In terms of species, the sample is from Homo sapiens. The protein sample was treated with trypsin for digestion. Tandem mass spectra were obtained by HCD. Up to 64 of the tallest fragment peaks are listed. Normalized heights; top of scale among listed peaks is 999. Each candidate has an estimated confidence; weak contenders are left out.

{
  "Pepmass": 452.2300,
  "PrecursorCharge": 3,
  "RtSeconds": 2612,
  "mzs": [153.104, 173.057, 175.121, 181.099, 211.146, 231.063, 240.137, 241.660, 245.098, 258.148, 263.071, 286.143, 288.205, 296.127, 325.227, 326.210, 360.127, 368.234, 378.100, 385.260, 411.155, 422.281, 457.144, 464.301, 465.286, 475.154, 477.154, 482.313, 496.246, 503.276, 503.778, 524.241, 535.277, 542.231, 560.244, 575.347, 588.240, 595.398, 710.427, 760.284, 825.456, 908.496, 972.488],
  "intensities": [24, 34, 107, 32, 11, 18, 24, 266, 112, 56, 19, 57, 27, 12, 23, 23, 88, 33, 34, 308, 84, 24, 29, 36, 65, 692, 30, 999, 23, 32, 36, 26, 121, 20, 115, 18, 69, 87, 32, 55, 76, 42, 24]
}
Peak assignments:
ion	m/z
y1 +R	175.121
y2 +L	288.205
y3 +P	385.260
y4 +P	482.313
y4++	241.660
y5 +I	595.398
y6 +D	710.427
y7 +D	825.456
y8 +M(+15.99)	972.488
y9++ +P	535.277
b2 +DG	173.057
b3 +I	286.143
b7	760.284
y3-NH3	368.234
y4-H2O	464.301
y4-NH3	465.286
y8-CH4SO	908.496
y9-CH4SO++	503.276
a3	258.148
internal IP	211.146
internal DD	231.063
internal PM(+15.99)	245.098
internal M(+15.99)D	263.071
internal PM(+15.99)D	360.127
internal M(+15.99)DD	378.100
internal PM(+15.99)DD	475.154
internal PM(+15.99)DDI	588.240
y9-CH4SO++ iso1	503.778
First choice: DGIPM(+15.99)DDIPPLR
Probability: 99%
Elemental formula: C58H95N15O20S
Calculated mass: 1353.6599 Da
Error: +6.1 ppm
Matched intensity: 87%
Cleavages seen: 10 of 11
Protein's organism: Homo sapiens